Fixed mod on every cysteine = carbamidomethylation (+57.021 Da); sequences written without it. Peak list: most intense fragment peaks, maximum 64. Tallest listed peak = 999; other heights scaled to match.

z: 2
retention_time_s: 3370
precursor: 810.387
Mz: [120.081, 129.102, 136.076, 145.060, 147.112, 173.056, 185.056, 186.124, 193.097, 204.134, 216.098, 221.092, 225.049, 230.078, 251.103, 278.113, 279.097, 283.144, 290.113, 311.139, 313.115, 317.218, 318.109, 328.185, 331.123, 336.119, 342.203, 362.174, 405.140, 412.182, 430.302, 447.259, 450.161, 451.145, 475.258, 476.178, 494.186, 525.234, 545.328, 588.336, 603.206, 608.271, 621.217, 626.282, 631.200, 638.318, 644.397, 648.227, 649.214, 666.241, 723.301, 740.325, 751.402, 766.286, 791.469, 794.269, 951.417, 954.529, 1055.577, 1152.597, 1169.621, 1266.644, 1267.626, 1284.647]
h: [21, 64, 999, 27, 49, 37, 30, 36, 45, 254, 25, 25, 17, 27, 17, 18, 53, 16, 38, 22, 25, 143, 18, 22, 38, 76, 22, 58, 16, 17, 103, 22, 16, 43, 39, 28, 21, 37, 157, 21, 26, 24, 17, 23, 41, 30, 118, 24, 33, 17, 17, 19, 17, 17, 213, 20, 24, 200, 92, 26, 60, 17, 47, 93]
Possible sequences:
* DGYN(+0.98)NTYFVDLLGK (very strong, 99%)
Mods: deamidation on N4
Theoretical neutral mass: 1618.7515 Da
Matched intensity: 86%
Backbone bonds with an ion: 12 of 13
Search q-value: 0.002
Annotated peaks:
- 147.11: y1
- 204.13: y2
- 317.22: y3
- 430.30: y4
- 545.33: y5
- 644.40: y6
- 791.47: y7
- 954.53: y8
- 1055.58: y9
- 1169.62: y10
- 1284.65: y11
- 173.06: b2
- 336.12: b3
- 451.15: b4
- 666.24: b6
- 129.10: y1-H2O
- 186.12: y2-H2O
- 1152.60: y10-NH3
- 1266.64: y11-H2O
- 1267.63: y11-NH3
- 318.11: b3-H2O
- 648.23: b6-H2O
- 649.21: b6-NH3
- 145.06: a2
- 193.10: internal GY-CO
- 216.10: internal NT
- 221.09: internal GY
- 230.08: internal N(+0.98)N
- 251.10: internal YN(+0.98)-CO
- 279.10: internal YN(+0.98)
- 283.14: internal YF-CO
- 311.14: internal YF
- 313.12: internal N(+0.98)NT-H2O
- 328.19: internal VDL
- 331.12: internal N(+0.98)NT
- 342.20: internal DLL
- 450.16: internal GYN(+0.98)N
- 475.26: internal FVDL
- 494.19: internal YN(+0.98)NT
- 525.23: internal YFVD
- 120.08: immonium F
- 136.08: immonium Y

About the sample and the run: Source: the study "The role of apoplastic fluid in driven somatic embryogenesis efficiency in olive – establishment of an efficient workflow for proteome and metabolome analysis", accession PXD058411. Taxonomy: Olea europaea subsp. europaea. Experimental condition: strain: cultivar Galega vulgar, embryogenic line; material: conditioned culture medium (secretome). Enzyme: trypsin. The measurements were made on Orbitrap Exploris 240.